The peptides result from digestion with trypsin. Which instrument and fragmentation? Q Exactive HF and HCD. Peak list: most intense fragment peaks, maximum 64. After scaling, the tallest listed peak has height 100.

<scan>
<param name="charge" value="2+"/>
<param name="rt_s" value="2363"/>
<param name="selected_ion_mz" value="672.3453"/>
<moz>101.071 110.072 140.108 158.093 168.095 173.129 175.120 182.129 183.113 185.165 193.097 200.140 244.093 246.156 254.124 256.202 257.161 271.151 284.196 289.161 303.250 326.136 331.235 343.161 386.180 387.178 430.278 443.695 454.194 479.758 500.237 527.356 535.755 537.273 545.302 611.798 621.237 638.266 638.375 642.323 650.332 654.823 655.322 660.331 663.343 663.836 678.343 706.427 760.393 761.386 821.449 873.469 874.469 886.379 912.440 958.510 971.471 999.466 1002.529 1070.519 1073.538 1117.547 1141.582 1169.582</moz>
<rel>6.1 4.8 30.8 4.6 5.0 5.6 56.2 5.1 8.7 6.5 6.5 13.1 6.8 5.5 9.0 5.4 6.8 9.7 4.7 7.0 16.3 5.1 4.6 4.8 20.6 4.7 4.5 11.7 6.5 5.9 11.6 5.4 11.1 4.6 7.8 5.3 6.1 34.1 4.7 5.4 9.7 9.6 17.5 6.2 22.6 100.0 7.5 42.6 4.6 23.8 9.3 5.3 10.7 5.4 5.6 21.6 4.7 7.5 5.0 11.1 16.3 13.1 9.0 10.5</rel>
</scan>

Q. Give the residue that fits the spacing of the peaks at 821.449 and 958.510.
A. The residue matching the gap of 137.061 is histidine (H), residue mass 137.059.

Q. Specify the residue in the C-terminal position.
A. Arginine (R).

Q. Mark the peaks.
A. 175.120 = y1; 706.427 = y6; 821.449 = y7; 958.510 = y8; 479.758 = y8^2+; 1073.538 = y9; 537.273 = y9^2+; 271.151 = b2; 386.180 = b3; 638.266 = b5; 886.379 = b7; 443.695 = b7^2+; 999.466 = b8; 500.237 = b8^2+; 535.755 = b9^2+; 1169.582 = b10; 158.093 = y1-NH3; 257.161 = y2-NH3; 254.124 = b2-NH3; 621.237 = b5-NH3; 971.471 = a8; 1141.582 = a10; 663.343 = parent-H2O^2+; 663.836 = parent-NH3^2+; 284.196 = int LAV; 110.072 = imm. H

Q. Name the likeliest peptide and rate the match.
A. {"NRDHDTFLAVR": 0.99}

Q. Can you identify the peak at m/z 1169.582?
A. m/z 1169.582, ion b10, the first 10 residues (NRDHDTFLAV), charge 1+.

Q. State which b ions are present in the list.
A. b2, b3, b5, b7, b8, b9 and b10.